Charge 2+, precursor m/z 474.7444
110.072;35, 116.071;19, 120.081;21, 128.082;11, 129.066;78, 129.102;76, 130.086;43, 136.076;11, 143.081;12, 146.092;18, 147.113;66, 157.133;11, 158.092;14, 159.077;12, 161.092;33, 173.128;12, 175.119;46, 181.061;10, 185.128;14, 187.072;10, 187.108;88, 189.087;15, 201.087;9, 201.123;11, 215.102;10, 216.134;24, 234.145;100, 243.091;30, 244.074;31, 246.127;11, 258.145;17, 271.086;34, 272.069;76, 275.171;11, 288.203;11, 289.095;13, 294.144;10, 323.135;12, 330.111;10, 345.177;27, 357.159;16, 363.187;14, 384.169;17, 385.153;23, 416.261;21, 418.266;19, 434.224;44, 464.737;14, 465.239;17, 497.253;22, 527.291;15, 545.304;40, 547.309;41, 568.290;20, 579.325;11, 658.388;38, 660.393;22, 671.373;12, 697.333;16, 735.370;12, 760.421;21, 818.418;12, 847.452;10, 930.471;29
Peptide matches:
* QC[Carbamidomethyl]ILAESK (0.99)
Chemical formula: C39H69N11O14S; Calculated monoisotopic mass: 947.4746 Da; Mass error: -0.4 ppm; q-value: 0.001
Annotation: y1-H2O at 129.102 | y1-NH3 at 130.086 | y1 at 147.113 | y2-H2O at 216.134 | y2 at 234.145 | b2-H2O at 271.086 | b2-NH3 at 272.069 | b2 at 289.095 | y3-H2O at 345.177 | y3 at 363.187 | b3-H2O at 384.169 | b3-NH3 at 385.153 | y4 at 434.224 | b4-H2O at 497.253 | y5 at 547.309 | b5-H2O at 568.290 | y6 at 660.393 | b6-H2O at 697.333

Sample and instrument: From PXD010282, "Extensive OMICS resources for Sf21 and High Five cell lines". Species listed for the study: Spodoptera frugiperda and Trichoplusia ni. Recorded for this sample: strain: Sf21; material: cells; extract: tryptic peptides, high pH reversed-phase prefractionated; method: MaxQuant Andromeda peak list, HCD FTMS. Peptides were generated by digestion with trypsin. Fragment peaks have been charge-reduced to 1+ wherever their charge could be determined.